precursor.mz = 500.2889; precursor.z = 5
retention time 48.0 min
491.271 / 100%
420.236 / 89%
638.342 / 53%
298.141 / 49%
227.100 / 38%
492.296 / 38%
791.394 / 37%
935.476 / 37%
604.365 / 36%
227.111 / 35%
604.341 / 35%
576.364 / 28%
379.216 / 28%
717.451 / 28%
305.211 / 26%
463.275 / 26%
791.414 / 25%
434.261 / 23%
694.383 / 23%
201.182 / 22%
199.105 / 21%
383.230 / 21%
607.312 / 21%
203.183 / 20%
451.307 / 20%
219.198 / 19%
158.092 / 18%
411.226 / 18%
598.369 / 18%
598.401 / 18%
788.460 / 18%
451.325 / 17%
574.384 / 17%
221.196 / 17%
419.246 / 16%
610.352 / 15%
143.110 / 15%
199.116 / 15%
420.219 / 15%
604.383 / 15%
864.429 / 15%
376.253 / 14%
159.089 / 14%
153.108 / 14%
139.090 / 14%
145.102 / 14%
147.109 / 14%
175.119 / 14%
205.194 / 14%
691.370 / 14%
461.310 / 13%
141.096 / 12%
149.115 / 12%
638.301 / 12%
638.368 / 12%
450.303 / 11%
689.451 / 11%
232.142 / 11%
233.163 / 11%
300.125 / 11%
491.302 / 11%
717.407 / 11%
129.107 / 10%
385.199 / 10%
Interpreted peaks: 175.12 -> y1, 232.14 -> y2, 379.22 -> y3, 492.30 -> y4, 607.31 -> y5, 791.41 -> y7, 420.24 -> b1, 491.27 -> b2, 638.34 -> b3, 864.43 -> b5, 935.48 -> b6, 158.09 -> y1-NH3, 463.28 -> a2, 610.35 -> a3, 298.14 -> internal PEA, 411.23 -> internal PEAI, 305.21 -> tag ion
Proposed peptide: (+304.21)-DAFPEAIIIK(+304.21)PSDIFGR, probability 99%
Modifications: an iTRAQ 8-plex tag on the N-terminus and an iTRAQ 8-plex tag on K10
Elemental formula: C102[13C]14H185N27[15N]2O31
Precursor error: -4.8 ppm
Explained intensity: 41%
Bond coverage: 11 of 16
Source protein: NADH dehydrogenase [ubiquinone] 1 alpha subcomplex subunit 9, mitochondrial (NDUFA9, A0ABI7ZGA4)
Position in protein: 199-215
Taxon: Felis catus

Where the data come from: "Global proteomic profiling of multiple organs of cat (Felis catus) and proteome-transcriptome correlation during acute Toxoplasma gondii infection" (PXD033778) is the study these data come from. The sample was prepared from Felis catus. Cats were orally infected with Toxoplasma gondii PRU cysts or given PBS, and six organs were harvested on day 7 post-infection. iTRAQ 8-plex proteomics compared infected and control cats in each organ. The sample: time: 7 days post-infection. Proteolytic enzyme: trypsin. The instrument used was TripleTOF 5600.